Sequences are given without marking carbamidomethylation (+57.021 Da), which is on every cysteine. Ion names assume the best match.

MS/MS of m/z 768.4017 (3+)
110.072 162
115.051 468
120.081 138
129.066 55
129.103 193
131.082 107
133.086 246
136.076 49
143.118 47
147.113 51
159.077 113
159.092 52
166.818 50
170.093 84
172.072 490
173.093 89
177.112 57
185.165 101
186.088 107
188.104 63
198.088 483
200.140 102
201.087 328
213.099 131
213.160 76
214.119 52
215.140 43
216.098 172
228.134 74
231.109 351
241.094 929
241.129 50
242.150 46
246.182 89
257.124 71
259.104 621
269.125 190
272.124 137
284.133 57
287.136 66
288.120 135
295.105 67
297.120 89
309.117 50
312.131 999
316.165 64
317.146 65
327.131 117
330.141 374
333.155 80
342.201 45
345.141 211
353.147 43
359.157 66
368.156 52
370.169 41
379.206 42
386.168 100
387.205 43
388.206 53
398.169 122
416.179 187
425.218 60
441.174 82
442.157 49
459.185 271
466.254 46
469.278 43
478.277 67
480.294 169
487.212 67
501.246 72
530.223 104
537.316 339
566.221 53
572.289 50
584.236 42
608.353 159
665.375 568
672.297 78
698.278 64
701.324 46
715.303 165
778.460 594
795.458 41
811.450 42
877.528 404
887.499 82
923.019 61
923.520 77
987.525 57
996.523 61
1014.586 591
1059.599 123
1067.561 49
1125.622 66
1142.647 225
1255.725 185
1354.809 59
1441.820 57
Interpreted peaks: 147.113 -> y1 | 246.182 -> y2 | 480.294 -> y4 | 537.316 -> y5 | 608.353 -> y6 | 665.375 -> y7 | 778.460 -> y8 | 877.528 -> y9 | 1014.586 -> y10 | 1142.647 -> y11 | 1255.725 -> y12 | 1354.809 -> y13 | 1441.820 -> y14 | 887.499 -> y17²⁺ | 923.019 -> y18²⁺ | 115.051 -> b1 | 172.072 -> b2 | 259.104 -> b3 | 330.141 -> b4 | 459.185 -> b5 | 530.223 -> b6 | 715.303 -> b8 | 129.103 -> y1-H2O | 1125.622 -> y11-NH3 | 241.094 -> b3-H2O | 312.131 -> b4-H2O | 441.174 -> b5-H2O | 698.278 -> b8-NH3 | 231.109 -> a3 | 129.066 -> internal-GA | 131.082 -> internal-SA-CO | 159.077 -> internal-SA | 173.093 -> internal-AE-CO | 185.165 -> internal-VL-CO | 186.088 -> internal-AN | 198.088 -> internal-GSA-H2O | 201.087 -> internal-AE | 213.160 -> internal-VL | 216.098 -> internal-GSA | 242.150 -> internal-LQ | 257.124 -> internal-ANA | 272.124 -> internal-AEA | 288.120 -> internal-SAE | 333.155 -> internal-NAF | 345.141 -> internal-GSAE | 359.157 -> internal-SAEA | 386.168 -> internal-AEAN | 478.277 -> internal-VLQH | 110.072 -> immonium H | 120.081 -> immonium F | 923.520 -> y18²⁺+i
Rank 1: [Carbamyl]-AGSAEANAFSVLQHVLGAGPHVK [firm]
Error: +0.6 ppm
Intensity explained: 77%
Bonds covered: 20 of 22
Protein: Cytochrome b-c1 complex subunit 2, mitochondrial (UQCRC2, P22695)
Position in protein: 278-300
Order not fixed by the main ion series: N7-A8, P20-H21

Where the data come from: The sample material stems from Homo sapiens. Sample details: clinical group: histologically normal; time: adult; material: monocytes; extract: basic reversed-phase peptide fractionation; method: basic reversed-phase fractionation, LTQ Orbitrap Velos; fraction: 03. Fragmentation by HCD.